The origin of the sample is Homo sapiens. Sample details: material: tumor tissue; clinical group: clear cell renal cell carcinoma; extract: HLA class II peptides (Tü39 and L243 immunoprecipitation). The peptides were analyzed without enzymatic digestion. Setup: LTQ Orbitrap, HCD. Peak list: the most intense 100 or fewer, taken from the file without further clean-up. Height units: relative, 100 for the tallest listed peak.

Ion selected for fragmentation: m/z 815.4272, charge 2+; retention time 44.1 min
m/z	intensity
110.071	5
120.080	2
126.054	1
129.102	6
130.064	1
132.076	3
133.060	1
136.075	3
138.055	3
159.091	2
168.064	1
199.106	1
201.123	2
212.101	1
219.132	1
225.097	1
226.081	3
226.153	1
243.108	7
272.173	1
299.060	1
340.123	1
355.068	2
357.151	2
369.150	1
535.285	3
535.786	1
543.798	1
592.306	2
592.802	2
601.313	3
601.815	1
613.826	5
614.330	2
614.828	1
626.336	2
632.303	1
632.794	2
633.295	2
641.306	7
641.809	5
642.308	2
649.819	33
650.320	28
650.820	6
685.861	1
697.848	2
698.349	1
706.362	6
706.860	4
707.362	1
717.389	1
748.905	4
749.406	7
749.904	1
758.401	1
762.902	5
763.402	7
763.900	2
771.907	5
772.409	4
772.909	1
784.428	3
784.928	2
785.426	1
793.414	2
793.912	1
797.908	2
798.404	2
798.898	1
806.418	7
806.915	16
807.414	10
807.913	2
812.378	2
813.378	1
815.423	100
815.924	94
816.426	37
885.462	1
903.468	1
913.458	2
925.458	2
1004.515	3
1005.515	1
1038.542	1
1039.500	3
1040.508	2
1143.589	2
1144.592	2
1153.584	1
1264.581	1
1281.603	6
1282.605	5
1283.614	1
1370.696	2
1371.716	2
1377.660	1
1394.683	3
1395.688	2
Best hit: NQNIRTWRNDLIS, probability 99%
Modifications: none; Elemental formula: C69H112N24O22; Error: +0.9 ppm; Intensity explained: 80%; Species: Homo sapiens; Residues whose order the peaks leave open: I4-R5
Marked peaks: [(159.091, "Imm-W"), (201.123, "y2-H2O"), (219.132, "y2"), (225.097, "b2-H2O"), (226.081, "b2-NH3"), (243.108, "b2"), (340.123, "b3-NH3"), (357.151, "b3"), (535.285, "b8++"), (535.786, "b8++ isotope"), (592.306, "b9++"), (626.336, "b5"), (641.306, "b10-NH3++"), (641.809, "b10-NH3++ isotope"), (642.308, "b10-NH3++ 2nd isotope"), (649.819, "b10++"), (650.320, "b10++ isotope"), (650.820, "b10++ 2nd isotope"), (685.861, "y11-NH3++"), (697.848, "b11-NH3++"), (698.349, "b11-NH3++ isotope"), (706.362, "b11++"), (706.860, "b11++ isotope"), (707.362, "b11++ 2nd isotope"), (717.389, "y6"), (758.401, "y12++"), (762.902, "b12++"), (763.402, "b12++ isotope"), (763.900, "b12++ 2nd isotope"), (806.418, "prec-H2O++"), (806.915, "prec-NH3++"), (807.414, "prec-NH3++ isotope"), (807.913, "prec-NH3++ 2nd isotope"), (815.423, "prec++"), (815.924, "prec++ isotope"), (816.426, "prec++ 2nd isotope"), (885.462, "y7-H2O"), (903.468, "y7"), (913.458, "b7"), (1004.515, "y8"), (1005.515, "y8 isotope"), (1143.589, "y9-NH3"), (1144.592, "y9-NH3 isotope"), (1281.603, "b10-NH3"), (1282.605, "b10-NH3 isotope"), (1283.614, "b10-NH3 2nd isotope"), (1394.683, "b11-NH3"), (1395.688, "b11-NH3 isotope")]